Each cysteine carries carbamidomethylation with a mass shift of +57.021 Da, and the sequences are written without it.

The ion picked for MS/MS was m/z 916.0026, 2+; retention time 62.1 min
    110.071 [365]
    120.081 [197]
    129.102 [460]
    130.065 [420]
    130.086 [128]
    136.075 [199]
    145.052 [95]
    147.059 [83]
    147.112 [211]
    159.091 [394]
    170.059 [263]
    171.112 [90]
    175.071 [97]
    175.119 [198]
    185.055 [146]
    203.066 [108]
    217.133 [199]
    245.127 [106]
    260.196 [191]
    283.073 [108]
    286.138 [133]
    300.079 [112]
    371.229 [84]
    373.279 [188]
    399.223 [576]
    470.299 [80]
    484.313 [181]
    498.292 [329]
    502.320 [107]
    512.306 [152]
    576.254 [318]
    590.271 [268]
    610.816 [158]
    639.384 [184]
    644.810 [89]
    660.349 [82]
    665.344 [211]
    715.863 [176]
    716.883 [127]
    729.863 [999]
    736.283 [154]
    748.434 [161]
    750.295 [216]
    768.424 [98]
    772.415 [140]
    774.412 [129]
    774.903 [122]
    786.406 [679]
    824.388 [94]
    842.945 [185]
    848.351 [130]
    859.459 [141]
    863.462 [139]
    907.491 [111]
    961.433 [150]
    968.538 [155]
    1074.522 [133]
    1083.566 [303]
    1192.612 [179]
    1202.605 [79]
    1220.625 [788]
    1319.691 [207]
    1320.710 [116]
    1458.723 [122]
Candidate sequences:
* IGIDLVHDTVEHELIK, probability 99%
Modifications: none | Chemical formula: C82H135N21O26 | Calculated monoisotopic mass: 1829.9887 Da | Precursor error: +1.1 ppm | Backbone bonds with an ion: 14 of 15 | Species: Homo sapiens | Measured neutral mass: 1829.991 Da
Ions assigned:
    110.071 [365] "imm H"
    120.081 [197] "?"
    129.102 [460] "y1-H2O"
    130.065 [420] "?"
    130.086 [128] "y1-NH3"
    136.075 [199] "?"
    145.052 [95] "?"
    147.059 [83] "?"
    147.112 [211] "y1"
    159.091 [394] "?"
    170.059 [263] "?"
    171.112 [90] "b2"
    175.071 [97] "?"
    175.119 [198] "?"
    185.055 [146] "?"
    203.066 [108] "?"
    217.133 [199] "?"
    245.127 [106] "?"
    260.196 [191] "y2"
    283.073 [108] "?"
    286.138 [133] "internal-GID"
    300.079 [112] "?"
    371.229 [84] "a4"
    373.279 [188] "y3"
    399.223 [576] "b4"
    470.299 [80] "?"
    484.313 [181] "y4-H2O"
    498.292 [329] "?"
    502.320 [107] "y4"
    512.306 [152] "b5"
    576.254 [318] "?"
    590.271 [268] "?"
    610.816 [158] "y10^2+"
    639.384 [184] "y5"
    644.810 [89] "?"
    660.349 [82] "y11^2+"
    665.344 [211] "b12^2+"
    715.863 [176] "?"
    716.883 [127] "?"
    729.863 [999] "b13^2+"
    736.283 [154] "?"
    748.434 [161] "b7"
    750.295 [216] "?"
    768.424 [98] "y6"
    772.415 [140] "?"
    774.412 [129] "y13^2+"
    774.903 [122] "?"
    786.406 [679] "b14^2+"
    824.388 [94] "?"
    842.945 [185] "b15^2+"
    848.351 [130] "?"
    859.459 [141] "y15^2+"
    863.462 [139] "b8"
    907.491 [111] "parent-NH3^2+"
    961.433 [150] "?"
    968.538 [155] "y8"
    1074.522 [133] "?"
    1083.566 [303] "y9"
    1192.612 [179] "b11"
    1202.605 [79] "y10-H2O"
    1220.625 [788] "y10"
    1319.691 [207] "y11"
    1320.710 [116] "?"
    1458.723 [122] "b13"

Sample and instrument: Sampled organism(s): Homo sapiens. Sample details: material: ejaculated spermatozoa. The proteins had been digested by trypsin. Tandem mass spectra were obtained by HCD.